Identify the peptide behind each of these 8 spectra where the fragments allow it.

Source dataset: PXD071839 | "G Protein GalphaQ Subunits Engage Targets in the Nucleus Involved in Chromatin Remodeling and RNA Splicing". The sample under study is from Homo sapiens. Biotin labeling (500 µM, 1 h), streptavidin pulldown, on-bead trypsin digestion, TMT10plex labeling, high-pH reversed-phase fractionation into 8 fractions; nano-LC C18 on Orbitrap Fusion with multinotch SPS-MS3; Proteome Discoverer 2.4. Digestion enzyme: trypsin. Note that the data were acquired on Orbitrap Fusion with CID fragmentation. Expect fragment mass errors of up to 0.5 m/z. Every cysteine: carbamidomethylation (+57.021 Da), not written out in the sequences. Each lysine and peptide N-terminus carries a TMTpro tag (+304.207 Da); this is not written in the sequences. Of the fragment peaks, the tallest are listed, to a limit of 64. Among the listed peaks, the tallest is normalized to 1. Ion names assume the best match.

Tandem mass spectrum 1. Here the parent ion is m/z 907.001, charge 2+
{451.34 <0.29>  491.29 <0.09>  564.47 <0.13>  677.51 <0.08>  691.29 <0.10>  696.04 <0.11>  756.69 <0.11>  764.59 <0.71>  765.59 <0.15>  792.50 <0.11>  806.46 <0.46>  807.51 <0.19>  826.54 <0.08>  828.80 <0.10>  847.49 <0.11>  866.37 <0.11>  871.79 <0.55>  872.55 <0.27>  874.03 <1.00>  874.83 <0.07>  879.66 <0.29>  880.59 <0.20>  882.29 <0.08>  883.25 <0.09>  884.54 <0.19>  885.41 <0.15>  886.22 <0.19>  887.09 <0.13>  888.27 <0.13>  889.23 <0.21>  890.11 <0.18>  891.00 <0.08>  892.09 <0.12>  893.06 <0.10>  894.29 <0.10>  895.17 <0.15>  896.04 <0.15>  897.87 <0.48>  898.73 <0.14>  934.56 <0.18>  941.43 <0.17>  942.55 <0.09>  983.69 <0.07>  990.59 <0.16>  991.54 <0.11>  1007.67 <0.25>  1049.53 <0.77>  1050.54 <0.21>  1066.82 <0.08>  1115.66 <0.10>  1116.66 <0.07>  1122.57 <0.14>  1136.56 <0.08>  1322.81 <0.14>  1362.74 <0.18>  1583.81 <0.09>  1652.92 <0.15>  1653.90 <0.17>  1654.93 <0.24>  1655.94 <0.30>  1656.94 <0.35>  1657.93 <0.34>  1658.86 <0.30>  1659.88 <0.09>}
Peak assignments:
451.34 y1 +K
564.47 y2 +L
677.51 y3 +L
764.59 y4 +S
879.66 y5 +N[Deamidated]
1007.67 y6 +Q
1122.57 y7 +D
1322.81 y9 +AE
491.29 b1 +W
691.29 b3 +AE
806.46 b4 +D
934.56 b5 +Q
1049.53 b6 +N[Deamidated]
1136.56 b7 +S
1362.74 b9 +LL
990.59 y6-NH3
897.87 precursor-H2O^2
765.59 y4 isotope
807.51 b4 isotope
880.59 y5 isotope
991.54 y6-NH3 isotope
1050.54 b6 isotope
Best match: WAEDQN[Deamidated]SLLK
Match probability: 99%
Elemental formula: C69[13C]14H131N15[15N]4O25; Theoretical neutral mass: 1811.9915 Da; Explained intensity: 42%; Order not shown by the fragments: A2-E3

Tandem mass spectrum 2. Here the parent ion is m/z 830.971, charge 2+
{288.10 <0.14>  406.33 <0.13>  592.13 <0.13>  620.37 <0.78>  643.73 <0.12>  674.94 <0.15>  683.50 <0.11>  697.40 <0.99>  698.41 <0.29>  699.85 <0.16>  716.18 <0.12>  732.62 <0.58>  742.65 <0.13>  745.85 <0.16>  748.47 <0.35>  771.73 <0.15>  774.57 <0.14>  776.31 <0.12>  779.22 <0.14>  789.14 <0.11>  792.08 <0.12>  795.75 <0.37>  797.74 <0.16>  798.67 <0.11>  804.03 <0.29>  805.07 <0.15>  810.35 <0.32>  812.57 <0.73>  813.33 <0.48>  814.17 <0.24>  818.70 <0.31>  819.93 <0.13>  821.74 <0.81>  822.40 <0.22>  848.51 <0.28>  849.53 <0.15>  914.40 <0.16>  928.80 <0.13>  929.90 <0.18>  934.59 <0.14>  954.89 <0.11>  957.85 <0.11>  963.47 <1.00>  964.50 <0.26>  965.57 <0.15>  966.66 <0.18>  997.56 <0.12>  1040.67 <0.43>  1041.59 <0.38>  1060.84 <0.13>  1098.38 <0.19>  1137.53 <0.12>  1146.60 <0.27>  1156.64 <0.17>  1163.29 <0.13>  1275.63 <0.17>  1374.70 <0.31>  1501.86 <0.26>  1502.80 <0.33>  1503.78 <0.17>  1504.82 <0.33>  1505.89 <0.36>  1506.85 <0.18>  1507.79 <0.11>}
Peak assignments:
697.40 y6
812.57 y7 +D
1040.67 y9 +ID
406.33 b1 +T
620.37 b3 +VD
848.51 b5 +ID
963.47 b6 +D
1275.63 b9 +AQI
1137.53 y10-H2O
821.74 precursor-H2O^2
698.41 y6 isotope
849.53 b5 isotope
964.50 b6 isotope
Best match: TVDIDDAQILPR at M+1
Match probability: 50%
Alternative assignments: something else 50%

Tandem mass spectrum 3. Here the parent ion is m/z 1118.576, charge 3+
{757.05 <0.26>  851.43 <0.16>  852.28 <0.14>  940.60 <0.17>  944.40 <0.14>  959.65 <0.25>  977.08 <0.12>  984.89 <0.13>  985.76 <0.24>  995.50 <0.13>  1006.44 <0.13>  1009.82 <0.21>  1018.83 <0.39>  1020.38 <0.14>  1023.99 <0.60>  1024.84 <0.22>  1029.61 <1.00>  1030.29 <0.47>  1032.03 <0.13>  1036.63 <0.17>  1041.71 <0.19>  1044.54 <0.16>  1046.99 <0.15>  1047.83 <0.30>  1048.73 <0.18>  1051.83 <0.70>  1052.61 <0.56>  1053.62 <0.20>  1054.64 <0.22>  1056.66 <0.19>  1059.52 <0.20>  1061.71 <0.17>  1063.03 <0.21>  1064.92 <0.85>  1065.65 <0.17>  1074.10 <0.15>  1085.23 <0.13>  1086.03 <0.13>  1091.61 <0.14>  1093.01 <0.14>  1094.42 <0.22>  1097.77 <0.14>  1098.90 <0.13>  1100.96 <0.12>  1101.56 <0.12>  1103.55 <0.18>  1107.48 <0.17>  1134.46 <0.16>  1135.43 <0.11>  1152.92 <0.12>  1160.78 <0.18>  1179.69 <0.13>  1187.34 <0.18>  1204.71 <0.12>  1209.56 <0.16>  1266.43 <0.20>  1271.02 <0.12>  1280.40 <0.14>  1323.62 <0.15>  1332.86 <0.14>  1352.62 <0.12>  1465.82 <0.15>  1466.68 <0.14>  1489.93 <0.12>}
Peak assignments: no ion series assigned
Best match: no confident match

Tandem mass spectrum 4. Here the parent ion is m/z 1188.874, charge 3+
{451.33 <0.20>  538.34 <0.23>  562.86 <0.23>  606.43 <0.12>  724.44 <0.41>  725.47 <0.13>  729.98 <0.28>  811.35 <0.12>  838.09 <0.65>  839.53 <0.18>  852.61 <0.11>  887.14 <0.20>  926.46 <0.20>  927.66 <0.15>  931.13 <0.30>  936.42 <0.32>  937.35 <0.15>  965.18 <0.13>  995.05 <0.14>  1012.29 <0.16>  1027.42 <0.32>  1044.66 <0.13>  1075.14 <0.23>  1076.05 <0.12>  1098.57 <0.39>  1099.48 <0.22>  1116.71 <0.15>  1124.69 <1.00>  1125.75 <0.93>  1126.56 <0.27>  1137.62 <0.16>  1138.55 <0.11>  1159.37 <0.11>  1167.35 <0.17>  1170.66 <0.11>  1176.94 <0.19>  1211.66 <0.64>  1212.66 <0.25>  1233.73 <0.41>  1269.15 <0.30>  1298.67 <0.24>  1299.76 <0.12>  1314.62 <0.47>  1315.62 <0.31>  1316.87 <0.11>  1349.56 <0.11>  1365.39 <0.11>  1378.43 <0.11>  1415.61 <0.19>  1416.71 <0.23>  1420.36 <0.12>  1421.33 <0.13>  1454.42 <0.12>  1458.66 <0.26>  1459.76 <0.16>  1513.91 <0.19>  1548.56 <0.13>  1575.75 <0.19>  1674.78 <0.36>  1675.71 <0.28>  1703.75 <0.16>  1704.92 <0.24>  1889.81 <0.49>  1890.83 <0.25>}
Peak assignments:
451.33 y1 +K
538.34 y2 +S
724.44 y3 +W
839.53 y4 +D
926.46 y5 +S
1124.69 y7 +PT
562.86 y7^2
1211.66 y8 +S
606.43 y8^2
1298.67 y9 +S
1458.66 y10 +C
729.98 y10^2
1674.78 y12 +SE
838.09 y12^2
931.13 y14^2 +SV
995.05 y15^2 +Q
1075.14 y16^2 +C
1233.73 y19^2 +SET
811.35 b6
1098.57 b9 +SEA
1314.62 b11 +SE
1415.61 b12 +T
1575.75 b13 +C
1703.75 b14 +Q
852.61 b14^2
1889.81 b16 +SV
1176.94 b20^2
1513.91 b26^2
1116.71 y17-H2O^2
936.42 b16-H2O^2
1044.66 b18-H2O^2
1027.42 b8 or y6
1269.15 b22^2 or y20^2
725.47 y3 isotope
1099.48 b9 isotope
1212.66 y8 isotope
1299.76 y9 isotope
1315.62 b11 isotope
1459.76 y10 isotope
1675.71 y12 isotope
1890.83 b16 isotope
Best match: SSSSASSEASETCQSVSECSSPTSDWSK at M+1
Match probability: 99%
Elemental formula: C130[13C]14H229N35[15N]4O61S2; Theoretical neutral mass: 3562.5809 Da; Explained intensity: 73%; Order not shown by the fragments: S1-S6, S7-A9, S10-E11, S15-V16, S17-E18, P22-T23

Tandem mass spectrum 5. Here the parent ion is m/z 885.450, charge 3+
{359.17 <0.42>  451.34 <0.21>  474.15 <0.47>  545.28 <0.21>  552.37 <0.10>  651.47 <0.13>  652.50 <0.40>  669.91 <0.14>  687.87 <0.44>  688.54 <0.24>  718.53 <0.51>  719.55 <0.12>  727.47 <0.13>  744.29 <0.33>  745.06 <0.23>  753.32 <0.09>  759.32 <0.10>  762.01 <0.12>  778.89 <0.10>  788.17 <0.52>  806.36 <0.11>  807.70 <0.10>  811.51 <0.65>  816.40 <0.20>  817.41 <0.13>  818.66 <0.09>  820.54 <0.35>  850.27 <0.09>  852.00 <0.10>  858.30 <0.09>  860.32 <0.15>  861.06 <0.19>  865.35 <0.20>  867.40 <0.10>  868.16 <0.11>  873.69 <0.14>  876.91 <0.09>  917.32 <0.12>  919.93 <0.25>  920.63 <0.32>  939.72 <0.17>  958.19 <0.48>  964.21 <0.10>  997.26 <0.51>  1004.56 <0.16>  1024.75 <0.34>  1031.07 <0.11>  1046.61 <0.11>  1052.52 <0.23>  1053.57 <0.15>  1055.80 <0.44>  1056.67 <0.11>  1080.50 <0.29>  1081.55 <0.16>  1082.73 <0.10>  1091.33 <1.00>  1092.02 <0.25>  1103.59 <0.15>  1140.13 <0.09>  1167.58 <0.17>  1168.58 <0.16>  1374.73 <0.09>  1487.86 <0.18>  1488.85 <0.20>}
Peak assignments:
359.17 y3 +PSR
474.15 y4 +D
545.28 y5 +A
759.32 y7 +DV
816.40 y8 +G
917.32 y9 +T
1080.50 y10 +Y
1167.58 y11 +S
1004.56 b9
1103.59 b10 +V
652.50 b12^2 +EA
1374.73 b13 +A
687.87 b13^2
1487.86 b14 +I
744.29 b14^2
788.17 b15^2 +S
919.93 b17^2 +YT
1055.80 b20^2 +GDV
1091.33 b21^2 +A
778.89 b15-H2O^2
939.72 b18-H2O^2
997.26 b19-H2O^2
1046.61 b20-H2O^2
817.41 y8 isotope
1081.55 y10 isotope
1168.58 y11 isotope
1488.85 b14 isotope
Best match: EAAGSAGGVVEAAISYTGDVADPSR
Match probability: 90%
Elemental formula: C106[13C]7H181N29[15N]2O42; Theoretical neutral mass: 2653.3156 Da; Explained intensity: 52%; Order not shown by the fragments: E1-V9, E11-A12, D19-V20, P23-R25

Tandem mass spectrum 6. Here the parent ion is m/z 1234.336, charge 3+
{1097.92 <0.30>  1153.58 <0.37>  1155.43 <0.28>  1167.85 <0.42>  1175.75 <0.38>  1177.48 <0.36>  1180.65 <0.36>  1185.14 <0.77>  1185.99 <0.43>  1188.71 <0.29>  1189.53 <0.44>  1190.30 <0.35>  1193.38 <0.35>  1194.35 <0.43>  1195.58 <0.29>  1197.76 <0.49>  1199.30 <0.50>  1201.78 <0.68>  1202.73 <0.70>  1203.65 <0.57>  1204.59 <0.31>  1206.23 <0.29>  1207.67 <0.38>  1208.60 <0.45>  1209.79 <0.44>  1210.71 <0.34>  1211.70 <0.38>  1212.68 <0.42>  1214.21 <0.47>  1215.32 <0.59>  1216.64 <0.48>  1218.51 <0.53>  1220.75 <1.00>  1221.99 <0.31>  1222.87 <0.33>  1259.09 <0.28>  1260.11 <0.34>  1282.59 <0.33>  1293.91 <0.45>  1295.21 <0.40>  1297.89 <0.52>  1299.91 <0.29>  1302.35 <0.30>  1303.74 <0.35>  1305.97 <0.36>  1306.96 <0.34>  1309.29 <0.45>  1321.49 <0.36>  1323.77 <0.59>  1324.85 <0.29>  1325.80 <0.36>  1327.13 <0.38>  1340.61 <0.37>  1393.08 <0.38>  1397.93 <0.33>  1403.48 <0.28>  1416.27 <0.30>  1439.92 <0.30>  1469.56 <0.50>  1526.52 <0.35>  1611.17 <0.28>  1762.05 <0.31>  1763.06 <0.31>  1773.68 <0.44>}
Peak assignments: no ion series assigned
Best match: unidentified

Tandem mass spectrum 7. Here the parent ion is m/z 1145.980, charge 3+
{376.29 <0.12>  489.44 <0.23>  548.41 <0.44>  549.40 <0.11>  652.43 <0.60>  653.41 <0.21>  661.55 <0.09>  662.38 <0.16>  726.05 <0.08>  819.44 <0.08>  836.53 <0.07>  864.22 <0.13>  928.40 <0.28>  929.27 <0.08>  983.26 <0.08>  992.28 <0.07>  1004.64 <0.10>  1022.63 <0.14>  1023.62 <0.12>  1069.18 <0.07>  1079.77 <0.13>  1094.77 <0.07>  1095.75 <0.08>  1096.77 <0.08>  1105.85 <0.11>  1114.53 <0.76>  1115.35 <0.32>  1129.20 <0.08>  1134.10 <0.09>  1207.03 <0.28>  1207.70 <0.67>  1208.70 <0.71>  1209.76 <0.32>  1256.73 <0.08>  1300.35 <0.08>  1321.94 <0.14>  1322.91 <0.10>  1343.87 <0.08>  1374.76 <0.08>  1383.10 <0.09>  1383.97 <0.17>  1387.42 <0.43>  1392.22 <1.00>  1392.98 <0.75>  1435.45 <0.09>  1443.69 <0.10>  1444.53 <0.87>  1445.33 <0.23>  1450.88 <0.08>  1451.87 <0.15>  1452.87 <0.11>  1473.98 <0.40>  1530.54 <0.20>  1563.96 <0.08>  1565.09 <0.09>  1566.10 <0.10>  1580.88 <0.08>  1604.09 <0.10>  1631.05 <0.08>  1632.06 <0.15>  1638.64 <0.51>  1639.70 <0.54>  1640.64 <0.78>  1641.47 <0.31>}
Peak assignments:
548.41 y2 +PK
662.38 y3 +N
1094.77 y4 +K
1208.70 y5 +N
1321.94 y6 +I
661.55 y6^2
1450.88 y7 +E
726.05 y7^2
1563.96 y8 +L
864.22 y9^2 +Y
928.40 y11^2 +GA
1207.03 y16^2
1256.73 y17^2 +V
1300.35 y18^2 +S
1343.87 y19^2 +S
1392.22 y20^2 +P
1473.98 y21^2 +Y
1530.54 y22^2 +L
376.29 b1 +A
489.44 b2 +L
652.43 b3 +Y
836.53 b5 +PS
1022.63 b7 +SV
1079.77 b8 +G
1207.70 b9 +Q
1451.87 b11 +PF
1580.88 b12 +Q[Deamidated]
1387.42 b20^2
1444.53 b21^2 +N
1004.64 b7-H2O
1435.45 b21-H2O^2
1114.53 y14^2 or b18^2
549.40 y2 isotope
653.41 b3 isotope
1209.76 y5 isotope
1322.91 y6 isotope
1452.87 b11 isotope
1565.09 y8 isotope
Best match: ALYPSSVGQPFQ[Deamidated]GAYLEINKNPK at M+1
Match probability: 80%
Alternative assignments: ALYPSSVGQPFQGAYLEIN[Deamidated]KNPK at M+1 5%; something else 15%

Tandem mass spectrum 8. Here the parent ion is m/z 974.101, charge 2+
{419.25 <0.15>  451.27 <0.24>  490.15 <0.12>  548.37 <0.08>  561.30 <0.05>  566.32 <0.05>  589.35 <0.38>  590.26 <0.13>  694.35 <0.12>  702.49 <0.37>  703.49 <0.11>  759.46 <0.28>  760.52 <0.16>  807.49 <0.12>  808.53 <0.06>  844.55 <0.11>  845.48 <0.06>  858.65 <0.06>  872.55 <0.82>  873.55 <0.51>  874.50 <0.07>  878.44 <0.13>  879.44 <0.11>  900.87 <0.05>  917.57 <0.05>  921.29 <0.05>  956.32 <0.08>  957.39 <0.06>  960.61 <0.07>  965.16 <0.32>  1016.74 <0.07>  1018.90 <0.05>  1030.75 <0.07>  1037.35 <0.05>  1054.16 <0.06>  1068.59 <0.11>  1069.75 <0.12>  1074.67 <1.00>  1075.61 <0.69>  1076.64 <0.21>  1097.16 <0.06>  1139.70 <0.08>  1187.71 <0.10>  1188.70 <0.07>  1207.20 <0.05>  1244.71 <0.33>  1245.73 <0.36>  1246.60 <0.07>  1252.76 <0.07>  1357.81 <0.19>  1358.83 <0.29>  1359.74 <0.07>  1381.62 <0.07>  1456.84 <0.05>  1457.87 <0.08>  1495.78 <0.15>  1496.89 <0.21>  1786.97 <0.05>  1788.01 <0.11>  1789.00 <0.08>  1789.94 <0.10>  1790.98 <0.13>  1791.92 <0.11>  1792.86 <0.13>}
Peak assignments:
451.27 y1 +K
566.32 y2 +D
694.35 y3 +Q
807.49 y4 +L
878.44 y5 +A
1074.67 y7 +PV
1187.71 y8 +L
1244.71 y9 +G
1357.81 y10 +L
1456.84 y11 +V
419.25 b1 +N
490.15 b2 +A
589.35 b3 +V
702.49 b4 +L
759.46 b5 +G
872.55 b6 +L
1068.59 b8 +PV
1139.70 b9 +A
1252.76 b10 +L
1495.78 b12 +QD
548.37 y2-H2O
960.61 y6-NH3
561.30 a3
844.55 a6
590.26 b3 isotope
703.49 b4 isotope
760.52 b5 isotope
808.53 y4 isotope
873.55 b6 isotope
1075.61 y7 isotope
1188.70 y8 isotope
Best match: NAVLGLPVALQDK at M+1
Match probability: 98%
Elemental formula: C76[13C]14H154N18[15N]4O24; Theoretical neutral mass: 1945.1857 Da; Explained intensity: 66%; Order not shown by the fragments: P7-V8